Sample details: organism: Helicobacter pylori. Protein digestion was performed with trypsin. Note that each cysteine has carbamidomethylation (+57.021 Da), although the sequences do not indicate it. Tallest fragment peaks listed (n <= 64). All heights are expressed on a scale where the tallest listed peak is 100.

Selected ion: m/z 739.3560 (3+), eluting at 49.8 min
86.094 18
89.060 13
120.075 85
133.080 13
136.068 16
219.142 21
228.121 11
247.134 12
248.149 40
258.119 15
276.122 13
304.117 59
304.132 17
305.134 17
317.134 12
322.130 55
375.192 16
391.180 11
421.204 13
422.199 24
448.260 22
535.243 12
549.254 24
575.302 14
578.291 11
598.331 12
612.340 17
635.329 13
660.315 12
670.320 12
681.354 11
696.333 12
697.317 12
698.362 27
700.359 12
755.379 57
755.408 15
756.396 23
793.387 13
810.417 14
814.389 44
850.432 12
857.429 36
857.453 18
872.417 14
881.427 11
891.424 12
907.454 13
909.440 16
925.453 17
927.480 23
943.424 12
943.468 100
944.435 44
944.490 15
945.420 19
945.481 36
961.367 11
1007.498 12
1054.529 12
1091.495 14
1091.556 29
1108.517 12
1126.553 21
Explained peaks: y6+ 698.362; y7+ +G 755.379; y9+ +ST 943.468; b3+ +SSF 322.130; b4+ +V 421.204; b5+ +Q 549.254; b6+ +F 696.333; y6-NH3+ 681.354; y9-H2O+ 925.453; b3-H2O+ 304.132; b9-NH3+ 1007.498; b10-NH3+ 1108.517; immonium L/I 86.094
Top hit: SSFVQFLTNTFSTGSYSLTK isolated at M+1 [0.55]; or SSFVQFLTN(deam)TFSTGSYSLTK [0.15]; or other [0.30]
Precursor neutral mass: 2215.046 Da (M+1 peak)